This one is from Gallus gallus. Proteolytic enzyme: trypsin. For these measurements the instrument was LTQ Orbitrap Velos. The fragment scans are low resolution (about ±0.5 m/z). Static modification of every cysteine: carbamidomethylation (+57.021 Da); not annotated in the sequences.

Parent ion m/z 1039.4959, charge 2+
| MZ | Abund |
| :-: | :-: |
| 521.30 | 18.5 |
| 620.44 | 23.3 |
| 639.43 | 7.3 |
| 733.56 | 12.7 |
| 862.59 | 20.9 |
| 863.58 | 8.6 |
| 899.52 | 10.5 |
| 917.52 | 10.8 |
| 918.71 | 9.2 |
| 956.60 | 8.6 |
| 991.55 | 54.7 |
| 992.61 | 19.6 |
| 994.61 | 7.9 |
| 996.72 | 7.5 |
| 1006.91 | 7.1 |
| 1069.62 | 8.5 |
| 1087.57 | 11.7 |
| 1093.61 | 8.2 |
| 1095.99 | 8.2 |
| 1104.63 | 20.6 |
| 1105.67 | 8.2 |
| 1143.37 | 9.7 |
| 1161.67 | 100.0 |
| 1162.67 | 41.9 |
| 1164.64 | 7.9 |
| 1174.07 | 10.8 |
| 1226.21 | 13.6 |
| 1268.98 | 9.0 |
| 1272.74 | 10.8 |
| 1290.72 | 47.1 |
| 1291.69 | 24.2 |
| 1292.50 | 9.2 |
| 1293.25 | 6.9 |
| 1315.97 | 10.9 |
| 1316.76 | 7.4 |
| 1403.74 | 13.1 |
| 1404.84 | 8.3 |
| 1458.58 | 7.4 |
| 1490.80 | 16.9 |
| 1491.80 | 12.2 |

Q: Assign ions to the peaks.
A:
y5 521.30
y6 620.44
y7 733.56
y8 862.59
y9 991.55
y10 1104.63
y11 1161.67
y12 1290.72
y13 1403.74
y14 1490.80
b8 917.52
b10 1087.57
b13 1458.58
y12-H2O 1272.74
b8-H2O 899.52
b10-H2O 1069.62
y8 isotope 863.58
y9 isotope 992.61
y10 isotope 1105.67
y11 isotope 1162.67
y12 isotope 1291.69
y13 isotope 1404.84
y14 isotope 1491.80

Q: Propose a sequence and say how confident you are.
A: ELSEESLEGLEEIVMDGAK
Posterior probability: 99%